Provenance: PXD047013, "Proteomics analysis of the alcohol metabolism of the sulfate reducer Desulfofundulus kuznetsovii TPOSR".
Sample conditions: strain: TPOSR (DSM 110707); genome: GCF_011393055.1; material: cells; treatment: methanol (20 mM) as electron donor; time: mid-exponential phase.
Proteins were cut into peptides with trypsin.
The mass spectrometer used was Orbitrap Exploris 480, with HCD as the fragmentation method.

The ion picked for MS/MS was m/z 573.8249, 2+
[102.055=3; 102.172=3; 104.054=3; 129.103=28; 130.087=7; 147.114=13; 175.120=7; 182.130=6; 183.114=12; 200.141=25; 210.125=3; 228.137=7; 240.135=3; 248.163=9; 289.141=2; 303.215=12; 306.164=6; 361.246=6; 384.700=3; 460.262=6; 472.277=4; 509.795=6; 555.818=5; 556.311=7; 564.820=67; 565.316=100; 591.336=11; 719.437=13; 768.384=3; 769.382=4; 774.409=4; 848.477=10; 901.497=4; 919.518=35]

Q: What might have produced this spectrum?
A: QVAEKTELTK (almost certain, 99%)

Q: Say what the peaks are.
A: 147.114: y1, 248.163: y2, 361.246: y3, 591.336: y5, 719.437: y6, 848.477: y7, 919.518: y8, 460.262: y8^2, 509.795: y9^2, 228.137: b2, 556.311: b5, 129.103: y1-H2O, 130.087: y1-NH3, 472.277: y4-H2O, 901.497: y8-H2O, 210.125: b2-H2O, 769.382: b7-NH3, 384.700: b7-H2O^2, 200.141: a2, 564.820: precursor-H2O^2, 565.316: precursor-NH3^2, 102.055: immonium E

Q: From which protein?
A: DNA-binding protein HU-beta (SAMN02745219_01013, A0A1M6DV52, Desulfofundulus thermosubterraneus), residues 9 to 18.

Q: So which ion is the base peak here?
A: m/z 565.316 is identified as precursor-NH3^2, representing the whole peptide after loss of ammonia.